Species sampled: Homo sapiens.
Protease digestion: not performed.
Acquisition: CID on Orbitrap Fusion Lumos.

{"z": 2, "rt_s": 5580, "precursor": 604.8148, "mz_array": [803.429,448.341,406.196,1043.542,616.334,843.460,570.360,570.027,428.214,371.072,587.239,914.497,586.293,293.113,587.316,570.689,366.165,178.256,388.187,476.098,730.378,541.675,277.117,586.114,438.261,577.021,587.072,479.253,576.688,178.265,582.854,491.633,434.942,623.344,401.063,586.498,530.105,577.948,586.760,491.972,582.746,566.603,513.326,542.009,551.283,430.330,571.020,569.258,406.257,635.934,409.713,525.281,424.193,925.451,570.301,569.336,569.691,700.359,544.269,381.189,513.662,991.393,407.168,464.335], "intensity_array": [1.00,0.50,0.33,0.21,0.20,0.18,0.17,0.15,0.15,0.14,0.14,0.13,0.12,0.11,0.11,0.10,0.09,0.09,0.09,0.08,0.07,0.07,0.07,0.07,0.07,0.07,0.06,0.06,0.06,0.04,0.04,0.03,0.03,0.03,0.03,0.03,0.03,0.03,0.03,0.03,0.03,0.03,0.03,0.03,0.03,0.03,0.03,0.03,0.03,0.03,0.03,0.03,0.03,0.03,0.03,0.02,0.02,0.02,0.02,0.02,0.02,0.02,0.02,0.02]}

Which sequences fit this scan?
  EYLPIGGLAEF	0.99

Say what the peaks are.
y3+	366.165
y4+	479.253
y8+	803.429
b2+	293.113
b3+	406.196
b5+	616.334
b7+	730.378
b8+	843.460
b9+	914.497
b10+	1043.542
y2-H2O+	277.117
b3-H2O+	388.187

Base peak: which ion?
m/z 803.429 corresponds to y8+, i.e. the last 8 residues (PIGGLAEF), charge 1+.

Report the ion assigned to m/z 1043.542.
What appears at m/z 1043.542 is b10+, namely the first 10 residues (EYLPIGGLAE), charge 1+.

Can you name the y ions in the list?
y3, y4 and y8.

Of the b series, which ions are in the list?
b2, b3, b5, b7, b8, b9 and b10.